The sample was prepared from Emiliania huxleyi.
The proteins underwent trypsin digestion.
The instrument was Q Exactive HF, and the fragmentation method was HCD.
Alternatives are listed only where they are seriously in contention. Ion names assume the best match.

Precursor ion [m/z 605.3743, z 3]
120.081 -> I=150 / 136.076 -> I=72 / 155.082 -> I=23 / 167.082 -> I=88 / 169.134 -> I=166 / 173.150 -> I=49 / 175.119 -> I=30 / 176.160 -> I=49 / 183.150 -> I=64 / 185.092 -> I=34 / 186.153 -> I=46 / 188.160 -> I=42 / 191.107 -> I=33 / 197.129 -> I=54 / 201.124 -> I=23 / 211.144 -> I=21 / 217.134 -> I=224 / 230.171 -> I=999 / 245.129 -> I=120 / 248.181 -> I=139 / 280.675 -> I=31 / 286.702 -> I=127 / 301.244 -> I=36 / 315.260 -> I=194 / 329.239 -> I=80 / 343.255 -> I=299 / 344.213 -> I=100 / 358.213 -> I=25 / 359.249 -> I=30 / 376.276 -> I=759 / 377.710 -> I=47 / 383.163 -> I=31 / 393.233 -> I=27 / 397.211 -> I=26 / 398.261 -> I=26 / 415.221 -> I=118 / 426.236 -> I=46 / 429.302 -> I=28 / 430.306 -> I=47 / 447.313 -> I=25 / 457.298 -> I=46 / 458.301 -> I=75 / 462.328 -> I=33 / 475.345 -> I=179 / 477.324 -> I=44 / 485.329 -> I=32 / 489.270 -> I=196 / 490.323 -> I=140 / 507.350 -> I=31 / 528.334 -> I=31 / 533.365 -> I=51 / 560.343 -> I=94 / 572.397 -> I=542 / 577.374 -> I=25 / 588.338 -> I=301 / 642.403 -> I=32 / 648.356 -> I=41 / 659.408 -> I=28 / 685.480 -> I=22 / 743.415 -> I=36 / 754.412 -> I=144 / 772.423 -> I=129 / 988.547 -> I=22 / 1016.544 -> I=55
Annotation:
m/z 376.276: y1
m/z 475.345: y2
m/z 572.397: y3
m/z 286.702: y3++
m/z 685.480: y4
m/z 329.239: b1
m/z 489.270: b2
m/z 588.338: b3
m/z 772.423: b5
m/z 1016.544: b7
m/z 359.249: y1-NH3
m/z 754.412: b5-H2O
m/z 301.244: a1
m/z 560.343: a3
m/z 988.547: a7
m/z 167.082: int PS-H2O
m/z 169.134: int VP-CO
m/z 183.150: int IP-CO
m/z 185.092: int PS
m/z 197.129: int VP
m/z 211.144: int IP
m/z 217.134: int PF-CO
m/z 245.129: int PF
m/z 358.213: int PFL
m/z 120.081: immonium F
m/z 230.171: tag ion
Top candidate: (tmt)-VC(cam)VPSPFLIPVK(tmt) (confident, 99%)
Mods: a TMT 6/10/11-plex tag on the N-terminus, carbamidomethylation on C2 and a TMT 6/10/11-plex tag on K12 | Molecular formula: C81[13C]8H146N16[15N]2O19S | Matched intensity: 68% | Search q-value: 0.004 | Taxon: Emiliania huxleyi | Measured neutral mass: 1813.101 Da | Specificity: one end was not made by the enzyme